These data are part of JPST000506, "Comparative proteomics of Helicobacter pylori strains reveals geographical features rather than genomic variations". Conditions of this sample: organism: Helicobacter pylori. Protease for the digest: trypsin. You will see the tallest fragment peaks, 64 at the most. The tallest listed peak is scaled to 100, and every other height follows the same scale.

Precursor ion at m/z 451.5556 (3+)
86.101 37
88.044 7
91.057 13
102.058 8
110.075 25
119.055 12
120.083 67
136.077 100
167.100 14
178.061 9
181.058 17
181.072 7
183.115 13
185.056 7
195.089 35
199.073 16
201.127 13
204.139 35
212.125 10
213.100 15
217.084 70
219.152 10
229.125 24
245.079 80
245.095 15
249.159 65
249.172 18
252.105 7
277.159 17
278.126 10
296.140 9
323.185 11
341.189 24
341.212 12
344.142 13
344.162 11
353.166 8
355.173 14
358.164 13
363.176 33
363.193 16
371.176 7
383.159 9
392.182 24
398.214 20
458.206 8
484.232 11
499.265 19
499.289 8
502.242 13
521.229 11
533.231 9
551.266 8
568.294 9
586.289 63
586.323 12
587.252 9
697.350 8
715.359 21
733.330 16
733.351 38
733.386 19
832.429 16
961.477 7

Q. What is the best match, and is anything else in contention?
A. YIDEVFSTGHGK
Posterior probability: 0.95
Other possibilities: none close

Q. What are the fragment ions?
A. {"341.189": "y3 +HGK", "398.214": "y4 +G", "499.265": "y5 +T", "586.289": "y6 +S", "733.351": "y7 +F", "832.429": "y8 +V", "961.477": "y9 +E", "277.159": "b2 +YI", "392.182": "b3 +D", "521.229": "b4 +E", "323.185": "y3-H2O", "568.294": "y6-H2O", "715.359": "y7-H2O", "249.159": "a2", "344.142": "int DEV", "120.083": "immonium F", "136.077": "immonium Y"}